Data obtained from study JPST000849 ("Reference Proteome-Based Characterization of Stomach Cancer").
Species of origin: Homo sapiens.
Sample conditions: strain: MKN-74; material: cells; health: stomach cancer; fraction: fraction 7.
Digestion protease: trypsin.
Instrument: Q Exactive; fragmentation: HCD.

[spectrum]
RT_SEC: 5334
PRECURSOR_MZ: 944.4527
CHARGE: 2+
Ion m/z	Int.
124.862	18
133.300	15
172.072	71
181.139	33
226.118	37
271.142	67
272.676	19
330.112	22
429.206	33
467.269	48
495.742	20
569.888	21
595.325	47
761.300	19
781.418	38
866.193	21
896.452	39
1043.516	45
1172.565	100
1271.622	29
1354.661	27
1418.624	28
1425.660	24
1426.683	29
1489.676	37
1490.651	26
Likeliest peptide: NGVQAM[+15.9949]VEFDSVQSAQR[+6.0201]
Posterior probability: 0.99
Runners-up: -
Modified residues: oxidation on M6 and a heavy SILAC label on R17
Mass error: +1.1 ppm
Matched intensity: 66%
Source protein: Heterogeneous nuclear ribonucleoprotein L (HNRNPL, P14866)
Position in protein: 230-246
Organism: Homo sapiens
Order not fixed by the main ion series: N1-G2, A5-M6, S11-V12, S14-Q16
Identified fragments:
b2 172.072
y1 181.139
b3 271.142
y4 467.269
y5 595.325
y7 781.418
y8 896.452
y9 1043.516
y10 1172.565
y11 1271.622
y12-CH4SO 1354.661
y13 1489.676
b14-H2O 1490.651